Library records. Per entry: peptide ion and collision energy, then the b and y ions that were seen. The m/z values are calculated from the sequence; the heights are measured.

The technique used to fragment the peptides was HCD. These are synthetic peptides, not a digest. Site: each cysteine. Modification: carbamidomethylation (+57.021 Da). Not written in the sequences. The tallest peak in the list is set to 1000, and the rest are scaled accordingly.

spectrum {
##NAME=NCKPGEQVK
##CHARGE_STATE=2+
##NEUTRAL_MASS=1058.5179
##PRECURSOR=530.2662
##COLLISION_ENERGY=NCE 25
#mz  relative abundance  assignment
147.113  110  y1
246.181  40  y2
275.081  440  b2
374.240  30  y3
393.229  60  y7 2+
403.176  100  b3
407.679  30  b7 2+
457.213  20  b8 2+
473.245  210  y8 2+
560.304  30  y5
657.357  1000  y6
686.293  20  b6
785.452  250  y7
814.351  30  b7
913.420  70  b8
}

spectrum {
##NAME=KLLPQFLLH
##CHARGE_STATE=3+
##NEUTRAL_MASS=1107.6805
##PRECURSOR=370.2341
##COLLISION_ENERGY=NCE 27
#mz  relative abundance  assignment
156.077  1000  y1
191.626  20  y3 2+
226.665  30  b4 2+
242.186  60  b2
265.160  30  y4 2+
269.161  400  y2
355.270  840  b3
364.229  20  b6 2+
377.716  60  y6 2+
382.245  270  y3
452.323  130  b4
529.313  380  y4
580.382  160  b5
657.372  20  y5
727.450  20  b6
}

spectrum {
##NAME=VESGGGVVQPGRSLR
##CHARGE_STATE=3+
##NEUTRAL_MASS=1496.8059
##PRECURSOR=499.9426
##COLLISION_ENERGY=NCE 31
#mz  relative abundance  assignment
175.119  20  y1
229.118  150  b2
316.150  10  b3
343.209  10  y6 2+
407.238  20  y7 2+
456.772  70  y8 2+
506.307  20  y9 2+
534.817  50  y10 2+
563.328  70  y11 2+
591.839  150  y12 2+
635.355  1000  y13 2+
699.876  180  y14 2+
}

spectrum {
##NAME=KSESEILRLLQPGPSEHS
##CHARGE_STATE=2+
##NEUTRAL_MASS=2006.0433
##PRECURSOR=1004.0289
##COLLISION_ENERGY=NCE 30
#mz  relative abundance  assignment
243.109  260  y2
372.151  41  y3
556.236  137  y5
561.251  27  b5
613.258  82  y6
649.377  27  b11 2+
674.336  41  b6
710.310  1000  y7
726.414  27  b13 2+
787.420  41  b7
818.457  27  b15 2+
831.944  41  y15 2+
838.369  41  y8
882.978  82  b16 2+
896.465  41  y16 2+
939.981  82  y17 2+
943.521  82  b8
951.508  329  b17 2+
1056.605  55  b9
1064.537  27  y10
1169.689  205  b10
1220.638  41  y11
1297.747  548  b11
1333.722  27  y12
1451.822  27  b13
}

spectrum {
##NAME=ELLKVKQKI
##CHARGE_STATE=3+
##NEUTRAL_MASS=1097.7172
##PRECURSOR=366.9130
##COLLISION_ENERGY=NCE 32
#mz  relative abundance  assignment
132.102  430  y1
243.134  80  b2
258.679  40  y4 2+
260.197  440  y2
308.213  140  y5 2+
356.218  350  b3
372.261  1000  y6 2+
388.255  260  y3
428.803  780  y7 2+
484.313  990  b4
516.350  640  y4
615.419  810  y5
711.476  30  b6
743.514  500  y6
839.535  60  b7
856.598  30  y7
}

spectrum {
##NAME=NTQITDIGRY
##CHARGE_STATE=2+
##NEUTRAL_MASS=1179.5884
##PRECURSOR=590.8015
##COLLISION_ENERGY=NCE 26
#mz  relative abundance  assignment
182.081  90  y1
216.098  190  b2
338.182  20  y2
344.156  260  b3
362.685  20  y6 2+
395.204  210  y3
457.241  150  b4
483.256  70  y8 2+
500.265  20  b9 2+
508.288  250  y4
623.315  220  y5
673.315  20  b6
724.362  1000  y6
786.399  10  b7
837.446  790  y7
965.505  410  y8
999.522  30  b9
}